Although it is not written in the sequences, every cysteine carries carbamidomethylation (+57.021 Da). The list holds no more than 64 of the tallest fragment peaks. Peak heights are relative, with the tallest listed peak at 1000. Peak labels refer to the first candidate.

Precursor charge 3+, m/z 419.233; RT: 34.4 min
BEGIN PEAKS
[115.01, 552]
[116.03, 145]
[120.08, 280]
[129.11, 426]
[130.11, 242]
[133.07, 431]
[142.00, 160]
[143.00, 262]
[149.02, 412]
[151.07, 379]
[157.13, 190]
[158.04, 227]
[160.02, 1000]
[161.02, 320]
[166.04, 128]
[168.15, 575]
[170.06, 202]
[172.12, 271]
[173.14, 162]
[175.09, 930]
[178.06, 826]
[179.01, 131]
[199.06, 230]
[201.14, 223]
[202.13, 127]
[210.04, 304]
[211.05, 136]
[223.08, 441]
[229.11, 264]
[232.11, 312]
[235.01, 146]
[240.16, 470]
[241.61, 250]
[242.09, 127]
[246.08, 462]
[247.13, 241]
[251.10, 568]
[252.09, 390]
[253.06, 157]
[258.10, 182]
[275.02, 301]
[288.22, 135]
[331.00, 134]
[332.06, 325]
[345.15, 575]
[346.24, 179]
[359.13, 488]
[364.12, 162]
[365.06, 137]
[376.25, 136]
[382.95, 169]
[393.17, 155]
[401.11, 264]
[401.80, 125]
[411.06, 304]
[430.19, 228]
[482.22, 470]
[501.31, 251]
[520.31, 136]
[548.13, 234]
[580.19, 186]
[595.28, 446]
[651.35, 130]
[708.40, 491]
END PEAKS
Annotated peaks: 133.07 (a1+); 158.04 (y1-NH3+); 175.09 (y1+); 232.11 (y2+); 241.61 (y4++); 246.08 (a2+); 345.15 (y3+); 393.17 (b3-H2O+); 411.06 (b3+); 482.22 (y4+); 595.28 (y5+); 708.40 (y6+)
Putative peptide: CLHHLLHLGR (0.99)
PTMs: only the fixed ones | Formula: C55H90N20O12S | Backbone bonds with an ion: 7 of 9 | Neutral mass: 1254.677 Da | Residues the ladder does not order: C1-H3

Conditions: Digestion protease: trypsin. The technique used to fragment the peptides was HCD. Low-resolution MS/MS; allow 0.5 m/z on fragment masses.